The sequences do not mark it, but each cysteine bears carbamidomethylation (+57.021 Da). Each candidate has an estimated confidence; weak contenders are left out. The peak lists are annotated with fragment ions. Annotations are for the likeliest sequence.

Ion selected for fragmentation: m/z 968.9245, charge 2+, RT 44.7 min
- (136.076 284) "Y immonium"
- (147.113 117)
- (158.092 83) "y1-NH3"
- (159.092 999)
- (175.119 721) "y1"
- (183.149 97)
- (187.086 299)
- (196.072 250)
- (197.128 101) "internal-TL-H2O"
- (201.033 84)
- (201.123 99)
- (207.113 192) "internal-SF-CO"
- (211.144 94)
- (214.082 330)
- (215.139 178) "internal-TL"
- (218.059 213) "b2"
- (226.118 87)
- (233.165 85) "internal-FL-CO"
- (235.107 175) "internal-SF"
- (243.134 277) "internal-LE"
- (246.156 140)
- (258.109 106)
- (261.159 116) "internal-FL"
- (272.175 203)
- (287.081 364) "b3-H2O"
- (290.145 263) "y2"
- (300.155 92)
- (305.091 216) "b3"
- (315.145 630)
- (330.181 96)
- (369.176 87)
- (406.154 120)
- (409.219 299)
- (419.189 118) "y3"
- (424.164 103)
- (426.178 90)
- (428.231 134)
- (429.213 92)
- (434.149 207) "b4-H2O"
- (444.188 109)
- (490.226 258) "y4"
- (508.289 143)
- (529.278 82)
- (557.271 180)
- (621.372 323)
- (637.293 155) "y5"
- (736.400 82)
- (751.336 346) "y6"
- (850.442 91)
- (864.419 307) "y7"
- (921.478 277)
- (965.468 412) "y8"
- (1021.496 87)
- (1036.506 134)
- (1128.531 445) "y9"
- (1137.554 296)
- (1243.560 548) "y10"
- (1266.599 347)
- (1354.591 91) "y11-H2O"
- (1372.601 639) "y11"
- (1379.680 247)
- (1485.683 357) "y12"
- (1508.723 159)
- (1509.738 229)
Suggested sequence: GCSFLEDYTLNFAEDR
P(correct): 0.99
Formula: C84H121N21O30S
Calculated monoisotopic mass: 1935.8309 Da
Share of listed intensity explained: 49%
Backbone bonds with an ion: 14 of 15
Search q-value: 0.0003
Neutral mass: 1935.834 Da

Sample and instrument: Cleavage enzyme: trypsin. Instrument: Q Exactive (fragmentation by HCD).